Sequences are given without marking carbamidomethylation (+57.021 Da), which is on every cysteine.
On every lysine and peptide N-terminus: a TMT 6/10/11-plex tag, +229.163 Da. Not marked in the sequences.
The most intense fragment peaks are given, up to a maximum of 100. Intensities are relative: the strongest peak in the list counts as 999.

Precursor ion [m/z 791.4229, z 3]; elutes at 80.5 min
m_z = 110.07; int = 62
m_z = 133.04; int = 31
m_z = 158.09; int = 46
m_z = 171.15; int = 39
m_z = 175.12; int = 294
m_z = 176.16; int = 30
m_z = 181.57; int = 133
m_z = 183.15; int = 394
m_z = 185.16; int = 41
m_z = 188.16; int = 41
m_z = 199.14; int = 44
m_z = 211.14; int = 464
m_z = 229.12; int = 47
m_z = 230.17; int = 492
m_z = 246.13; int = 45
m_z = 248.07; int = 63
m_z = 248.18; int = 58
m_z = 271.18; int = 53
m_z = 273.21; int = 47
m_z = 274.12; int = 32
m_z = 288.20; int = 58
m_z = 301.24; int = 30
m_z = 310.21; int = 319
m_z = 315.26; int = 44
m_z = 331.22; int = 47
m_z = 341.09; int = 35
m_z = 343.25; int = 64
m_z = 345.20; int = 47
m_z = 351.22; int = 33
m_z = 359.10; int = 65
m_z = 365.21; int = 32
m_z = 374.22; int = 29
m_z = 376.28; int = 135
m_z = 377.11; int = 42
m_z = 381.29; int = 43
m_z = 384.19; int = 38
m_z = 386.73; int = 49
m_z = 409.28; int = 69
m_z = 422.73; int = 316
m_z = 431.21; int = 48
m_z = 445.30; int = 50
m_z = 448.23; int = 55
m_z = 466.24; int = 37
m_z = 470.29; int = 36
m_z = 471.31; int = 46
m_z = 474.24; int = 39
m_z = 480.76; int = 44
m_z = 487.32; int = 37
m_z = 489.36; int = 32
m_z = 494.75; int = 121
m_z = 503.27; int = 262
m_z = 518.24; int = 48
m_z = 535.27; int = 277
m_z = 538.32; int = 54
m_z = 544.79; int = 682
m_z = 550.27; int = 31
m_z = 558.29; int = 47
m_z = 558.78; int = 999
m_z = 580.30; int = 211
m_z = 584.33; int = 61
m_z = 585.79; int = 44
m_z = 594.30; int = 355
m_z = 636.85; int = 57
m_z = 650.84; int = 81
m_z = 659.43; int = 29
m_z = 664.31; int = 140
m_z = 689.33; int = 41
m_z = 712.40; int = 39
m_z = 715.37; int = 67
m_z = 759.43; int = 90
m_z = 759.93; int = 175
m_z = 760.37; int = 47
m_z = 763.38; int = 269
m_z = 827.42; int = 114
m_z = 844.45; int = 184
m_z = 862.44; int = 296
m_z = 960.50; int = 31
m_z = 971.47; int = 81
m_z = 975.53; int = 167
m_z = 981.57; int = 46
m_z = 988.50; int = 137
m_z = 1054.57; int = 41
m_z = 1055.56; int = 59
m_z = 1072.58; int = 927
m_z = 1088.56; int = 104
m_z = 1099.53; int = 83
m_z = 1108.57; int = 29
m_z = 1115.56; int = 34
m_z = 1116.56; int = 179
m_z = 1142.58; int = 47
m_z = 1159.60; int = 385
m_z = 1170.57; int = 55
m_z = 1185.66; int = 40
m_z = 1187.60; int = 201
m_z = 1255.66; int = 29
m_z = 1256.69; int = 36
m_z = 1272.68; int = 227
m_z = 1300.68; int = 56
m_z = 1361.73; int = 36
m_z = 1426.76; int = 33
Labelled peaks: y(1) +R at 175.12 | y(2) +I at 288.20 | y(3) +C at 448.23 | y(4) +S at 535.27 | y(5) +E at 664.31 | y(6) +V at 763.38 | y(7) +V at 862.44 | y(8) +L at 975.53 | y(9) +P at 1072.58 | y(10) +I at 1185.66 | b(1) +T at 331.22 | b(2) +R at 487.32 | b(4)++ +NQ at 365.21 | b(5) +D at 844.45 | b(5)++ at 422.73 | b(6)++ +S at 466.24 | b(7) +G at 988.50 | b(7)++ at 494.75 | b(8) +Q at 1116.56 | b(8)++ at 558.78 | b(9) +A at 1187.60 | b(9)++ at 594.30 | b(10) +I at 1300.68 | b(10)++ at 650.84 | y(1)-NH3 at 158.09 | y(2)-NH3 at 271.18 | y(3)-NH3 at 431.21 | y(4)-NH3 at 518.24 | y(9)-H2O at 1054.57 | y(9)-NH3 at 1055.56 | b(2)-NH3 at 470.29 | b(3)-NH3 at 584.33 | b(4)-NH3 at 712.40 | b(5)-NH3 at 827.42 | b(7)-NH3 at 971.47 | b(8)-NH3 at 1099.53 | b(8)-NH3++ at 550.27 | b(9)-NH3 at 1170.57 | b(9)-NH3++ at 585.79 | a(7) at 960.50 | a(8) at 1088.56 | a(9) at 1159.60 | a(10) at 1272.68 | internal VV-CO at 171.15 | internal IP-CO at 183.15 | internal VV at 199.14 | internal IP at 211.14 | internal VE at 229.12 | internal CI-CO at 246.13 | internal SC at 248.07 | internal CI at 274.12 | internal PLV at 310.21 | internal ESC-H2O at 359.10 | internal ESC at 377.11 | internal PLVV at 409.28 | internal PLVVE at 538.32 | immonium C(cam) at 133.04 | whole tag at 230.17
Sequences that fit: {"TRNQDSGQAIPLVVESCIR": "99%"}
Elemental formula: C96[13C]4H171N30[15N]O33S
Explained intensity: 74%
Cleavages seen: 17 of 18
Protein's organism: Mus musculus
Observed mass: 2371.247 Da

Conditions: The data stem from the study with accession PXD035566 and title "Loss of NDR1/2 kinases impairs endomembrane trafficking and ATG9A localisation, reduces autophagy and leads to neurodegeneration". Sample species: Mus musculus. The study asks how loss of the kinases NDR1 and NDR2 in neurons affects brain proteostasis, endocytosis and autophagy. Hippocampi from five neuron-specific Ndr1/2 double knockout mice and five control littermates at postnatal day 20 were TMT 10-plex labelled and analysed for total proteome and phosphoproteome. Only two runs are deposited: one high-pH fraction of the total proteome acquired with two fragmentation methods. Experimental condition: strain: C57BL/6J background; material: hippocampus; time: postnatal day 20; extract: total proteome (phospho-enrichment flow-through), high-pH reversed-phase fraction; tmt mix: 5 control and 5 Ndr1/2 double knockout hippocampi; fraction: high-pH fraction 4. Digested with trypsin. Instrument: Orbitrap Eclipse (fragmentation by HCD).